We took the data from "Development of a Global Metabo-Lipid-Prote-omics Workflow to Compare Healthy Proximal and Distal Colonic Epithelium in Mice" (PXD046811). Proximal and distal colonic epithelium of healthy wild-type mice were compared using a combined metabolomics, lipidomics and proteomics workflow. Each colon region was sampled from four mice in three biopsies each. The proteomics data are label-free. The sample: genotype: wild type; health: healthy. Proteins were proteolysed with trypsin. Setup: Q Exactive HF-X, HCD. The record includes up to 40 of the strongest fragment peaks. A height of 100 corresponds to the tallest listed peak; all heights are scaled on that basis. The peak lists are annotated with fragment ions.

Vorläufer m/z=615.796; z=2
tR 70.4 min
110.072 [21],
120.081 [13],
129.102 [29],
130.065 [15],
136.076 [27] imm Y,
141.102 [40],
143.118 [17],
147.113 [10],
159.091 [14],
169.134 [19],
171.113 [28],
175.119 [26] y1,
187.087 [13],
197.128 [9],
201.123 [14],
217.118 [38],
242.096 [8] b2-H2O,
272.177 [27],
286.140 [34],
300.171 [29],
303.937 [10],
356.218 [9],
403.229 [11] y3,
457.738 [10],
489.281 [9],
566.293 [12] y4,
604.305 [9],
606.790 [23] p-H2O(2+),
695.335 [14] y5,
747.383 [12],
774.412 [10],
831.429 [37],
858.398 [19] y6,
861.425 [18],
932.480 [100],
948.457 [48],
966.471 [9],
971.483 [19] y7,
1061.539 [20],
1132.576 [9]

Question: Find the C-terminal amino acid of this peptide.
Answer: The residue is arginine (R).

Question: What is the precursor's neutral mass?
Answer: A neutral mass of 1229.577 Da follows from (m/z − 1.00728) × 2.

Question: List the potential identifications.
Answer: QMLYEYVER [99%]
Likely interfering peptide: VALSNMNVIDR (2+), giving 171.113 -> b2, 747.383 -> y6, 861.425 -> y7, 948.457 -> y8, 1061.539 -> y9, 1132.576 -> y10